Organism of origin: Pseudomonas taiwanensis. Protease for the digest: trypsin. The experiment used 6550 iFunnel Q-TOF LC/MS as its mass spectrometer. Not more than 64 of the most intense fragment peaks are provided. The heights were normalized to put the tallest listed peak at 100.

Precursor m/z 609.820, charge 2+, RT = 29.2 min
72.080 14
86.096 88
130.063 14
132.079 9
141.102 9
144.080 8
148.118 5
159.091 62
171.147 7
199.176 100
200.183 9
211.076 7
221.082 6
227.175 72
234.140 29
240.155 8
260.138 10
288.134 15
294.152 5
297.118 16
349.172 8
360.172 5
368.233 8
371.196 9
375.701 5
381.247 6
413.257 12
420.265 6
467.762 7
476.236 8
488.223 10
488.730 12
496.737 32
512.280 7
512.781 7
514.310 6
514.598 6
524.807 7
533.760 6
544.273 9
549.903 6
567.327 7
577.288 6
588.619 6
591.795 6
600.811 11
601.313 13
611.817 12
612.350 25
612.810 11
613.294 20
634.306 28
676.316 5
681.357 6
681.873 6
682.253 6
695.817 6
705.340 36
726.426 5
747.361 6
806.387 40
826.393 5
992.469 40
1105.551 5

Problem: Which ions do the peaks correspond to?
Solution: 349.172 (y3 +DSK), 577.288 (y5 +EV), 634.306 (y6 +G), 705.340 (y7 +A), 806.387 (y8 +T), 992.469 (y9 +W), 496.737 (y9^2), 1105.551 (y10 +L), 227.175 (b2 +LL), 413.257 (b3 +W), 514.310 (b4 +T), 488.223 (y9-NH3^2), 544.273 (y10-H2O^2), 567.327 (b5-H2O), 600.811 (precursor-H2O^2), 601.313 (precursor-NH3^2), 260.138 (internal-WT-CO), 288.134 (internal-WT), 72.080 (V immonium), 86.096 (L/I immonium), 159.091 (W immonium)

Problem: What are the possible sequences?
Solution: LLWTAGEVDSK
Confidence: almost certain, 99%

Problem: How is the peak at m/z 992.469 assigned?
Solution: m/z 992.469 represents y9, namely the last 9 residues (WTAGEVDSK), charge 1+.